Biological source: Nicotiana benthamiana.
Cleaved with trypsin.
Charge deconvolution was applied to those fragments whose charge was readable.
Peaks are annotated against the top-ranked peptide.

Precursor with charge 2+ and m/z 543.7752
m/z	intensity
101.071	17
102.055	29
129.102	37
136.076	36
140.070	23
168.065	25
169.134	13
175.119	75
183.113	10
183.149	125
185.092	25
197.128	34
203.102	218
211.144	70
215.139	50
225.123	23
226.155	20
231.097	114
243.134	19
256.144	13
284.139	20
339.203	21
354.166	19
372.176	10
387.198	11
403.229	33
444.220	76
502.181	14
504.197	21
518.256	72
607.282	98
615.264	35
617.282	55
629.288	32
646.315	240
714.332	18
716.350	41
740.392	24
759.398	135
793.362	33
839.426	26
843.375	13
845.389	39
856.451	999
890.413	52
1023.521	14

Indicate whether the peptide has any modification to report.
The answer is no.

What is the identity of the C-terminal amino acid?
Arginine, written R.

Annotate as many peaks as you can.
101.071 [imm Q] | 102.055 [imm E] | 175.119 [y1] | 183.149 [internal PL-CO] | 203.102 [a2] | 211.144 [internal PL] | 231.097 [b2] | 339.203 [internal PLQ] | 403.229 [y3] | 518.256 [y4] | 629.288 [y5-NH3] | 646.315 [y5] | 759.398 [y6] | 839.426 [y7-NH3] | 856.451 [y7]

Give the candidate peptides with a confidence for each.
  TEPLQDLDR, very high

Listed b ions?
b2.